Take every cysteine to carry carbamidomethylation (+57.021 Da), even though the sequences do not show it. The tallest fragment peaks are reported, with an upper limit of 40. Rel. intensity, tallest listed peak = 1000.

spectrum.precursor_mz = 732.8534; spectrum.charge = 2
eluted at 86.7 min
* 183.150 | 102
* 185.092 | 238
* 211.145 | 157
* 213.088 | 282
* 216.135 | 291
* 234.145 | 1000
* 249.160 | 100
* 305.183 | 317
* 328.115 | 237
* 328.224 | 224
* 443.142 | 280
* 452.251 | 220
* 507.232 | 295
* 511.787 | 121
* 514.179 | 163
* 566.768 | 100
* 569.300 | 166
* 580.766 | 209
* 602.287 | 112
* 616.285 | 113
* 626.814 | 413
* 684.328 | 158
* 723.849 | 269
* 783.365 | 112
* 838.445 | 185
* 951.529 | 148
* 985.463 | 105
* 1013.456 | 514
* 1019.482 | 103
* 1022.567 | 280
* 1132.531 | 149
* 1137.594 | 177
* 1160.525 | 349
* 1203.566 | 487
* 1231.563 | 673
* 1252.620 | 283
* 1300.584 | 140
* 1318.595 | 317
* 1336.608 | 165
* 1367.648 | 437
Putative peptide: PDDDAIRTEFASK
Confidence: 99%
Other candidates: none
Mods: none
Formula: C62H97N17O24
Error: +2.1 ppm
Bond coverage: 11 of 12
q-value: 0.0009
Neutral mass: 1463.692 Da
Specificity: one end was not made by the enzyme
Order taken from the database: T8-E9
Peak identities: {"234.145": "y2", "1231.563": "b11", "1013.456": "b9", "1203.566": "a11", "1367.648": "y12", "626.814": "y11²⁺", "1160.525": "b10", "305.183": "y3", "1318.595": "b12", "507.232": "b9²⁺", "216.135": "y2-H2O", "1252.620": "y11", "213.088": "b2", "1022.567": "y9", "443.142": "b4", "723.849": "p-H2O²⁺", "185.092": "a2", "328.115": "b3", "452.251": "y4", "580.766": "b10²⁺", "838.445": "y7", "1137.594": "y10", "569.300": "y10²⁺", "514.179": "b5", "684.328": "y12²⁺", "1132.531": "a10", "951.529": "y8", "1300.584": "b12-H2O", "511.787": "y9²⁺", "616.285": "b11²⁺", "783.365": "b7", "985.463": "a9"}

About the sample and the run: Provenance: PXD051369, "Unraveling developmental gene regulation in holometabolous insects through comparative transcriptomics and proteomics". The origin of the sample is Bombyx mori. Sample details: material: whole animal; time: pupa, day 3 post-pupation; stage: pupa. Peptides were produced with trypsin as the protease. Mass spectrometer: Orbitrap Exploris 480. Fragmentation method: HCD.